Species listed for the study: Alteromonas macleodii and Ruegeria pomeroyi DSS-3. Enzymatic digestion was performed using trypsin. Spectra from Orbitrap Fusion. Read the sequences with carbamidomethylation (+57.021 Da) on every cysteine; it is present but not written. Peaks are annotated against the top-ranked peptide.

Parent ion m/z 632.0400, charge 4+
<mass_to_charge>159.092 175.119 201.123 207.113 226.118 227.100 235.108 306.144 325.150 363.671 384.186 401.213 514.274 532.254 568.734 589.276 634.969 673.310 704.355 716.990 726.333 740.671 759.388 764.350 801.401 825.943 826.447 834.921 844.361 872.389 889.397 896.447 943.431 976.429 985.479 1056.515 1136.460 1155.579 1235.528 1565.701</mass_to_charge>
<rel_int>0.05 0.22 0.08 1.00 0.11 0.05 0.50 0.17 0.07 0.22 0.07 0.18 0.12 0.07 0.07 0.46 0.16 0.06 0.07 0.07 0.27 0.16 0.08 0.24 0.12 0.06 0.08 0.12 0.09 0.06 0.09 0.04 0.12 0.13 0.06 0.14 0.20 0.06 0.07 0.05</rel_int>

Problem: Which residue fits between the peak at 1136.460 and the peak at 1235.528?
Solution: The match is valine (V): gap 99.068, residue mass 99.068.

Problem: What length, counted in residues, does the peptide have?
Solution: 22 residues.

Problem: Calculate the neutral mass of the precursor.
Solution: It comes to 2524.131 Da, via (m/z − 1.00728) × 4.

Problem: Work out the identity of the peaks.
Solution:
mz,ion
175.119,y(1)+
207.113,a(2)+
227.100,int(PE)
235.108,b(2)+
306.144,b(3)+
363.671,y(6)++
384.186,y(3)-NH3+
401.213,y(3)+
532.254,y(4)+
568.734,y(9)++
589.276,y(5)+
634.969,y(16)+++
673.310,y(17)+++
716.990,y(18)+++
726.333,y(6)+
740.671,y(19)+++
764.350,y(20)+++
889.397,y(7)+
943.431,y(16)-NH3++
976.429,y(8)+
1136.460,y(9)+
1235.528,y(10)+

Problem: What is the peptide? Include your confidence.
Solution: AYAAMDSRPDVLVCSYHGMPER (near certain, 99%)

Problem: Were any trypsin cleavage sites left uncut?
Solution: No missed cleavages.

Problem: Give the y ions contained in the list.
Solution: y1, y3, y4, y5, y6, y7, y8, y9, y10, y16, y17, y18, y19 and y20.

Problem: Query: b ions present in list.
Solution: b2 and b3.